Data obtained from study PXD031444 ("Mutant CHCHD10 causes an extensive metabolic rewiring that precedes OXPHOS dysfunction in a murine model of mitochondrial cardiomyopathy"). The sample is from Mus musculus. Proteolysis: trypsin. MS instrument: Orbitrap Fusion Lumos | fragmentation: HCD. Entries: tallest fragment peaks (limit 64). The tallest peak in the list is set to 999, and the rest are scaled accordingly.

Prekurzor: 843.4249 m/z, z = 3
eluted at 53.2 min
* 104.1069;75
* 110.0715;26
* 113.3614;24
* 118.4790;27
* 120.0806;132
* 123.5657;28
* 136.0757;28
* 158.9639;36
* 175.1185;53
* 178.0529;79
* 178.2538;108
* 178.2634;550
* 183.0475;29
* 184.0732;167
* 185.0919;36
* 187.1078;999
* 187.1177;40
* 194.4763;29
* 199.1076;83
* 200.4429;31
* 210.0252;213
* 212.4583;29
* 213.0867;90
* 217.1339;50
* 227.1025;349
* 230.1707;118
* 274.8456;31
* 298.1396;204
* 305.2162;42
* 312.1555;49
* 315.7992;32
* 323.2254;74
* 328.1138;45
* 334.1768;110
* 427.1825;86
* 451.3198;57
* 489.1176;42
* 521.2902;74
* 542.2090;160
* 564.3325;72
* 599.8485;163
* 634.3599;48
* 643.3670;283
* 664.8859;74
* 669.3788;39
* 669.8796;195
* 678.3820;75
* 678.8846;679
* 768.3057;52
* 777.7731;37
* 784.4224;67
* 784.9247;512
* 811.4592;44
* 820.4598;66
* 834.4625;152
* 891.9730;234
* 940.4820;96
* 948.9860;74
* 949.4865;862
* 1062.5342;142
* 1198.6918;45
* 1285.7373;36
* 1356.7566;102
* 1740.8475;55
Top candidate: (tmtpro)-TDK(tmtpro)SSASAPDVDDPEAFPA
Confidence: 99%
Chemical formula: C97[13C]14H172N22[15N]4O40 | Calculated monoisotopic mass: 2527.2575 Da | Mass error: -1.8 ppm | Bond coverage: 12 of 18 | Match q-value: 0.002 | Protein: SERPINE1 mRNA-binding protein 1 (Serbp1, Q9CY58) | Position in protein: 387-405 | Taxon: Mus musculus | Peptide ends: one end was not made by the enzyme
Matched peaks:
- 120.0806: Imm-F
- 185.0919: int PD-CO
- 187.1078: y2
- 199.1076: int PE-CO
- 213.0867: int PD
- 227.1025: int PE
- 298.1396: int PEA
- 305.2162: whole tag
- 312.1555: int PDV
- 328.1138: int DDP
- 334.1768: y3
- 427.1825: int PDVD
- 521.2902: b2
- 542.2090: int PDVDD
- 564.3325: b5++
- 599.8485: b6++
- 634.3599: b7-H2O++
- 643.3670: b7++
- 669.8796: b8-H2O++
- 678.8846: b8++
- 784.9247: b10++
- 834.4625: b11++
- 891.9730: b12++
- 940.4820: b13-H2O++
- 949.4865: b13++
- 1062.5342: b15++
- 1198.6918: b6
- 1285.7373: b7
- 1356.7566: b8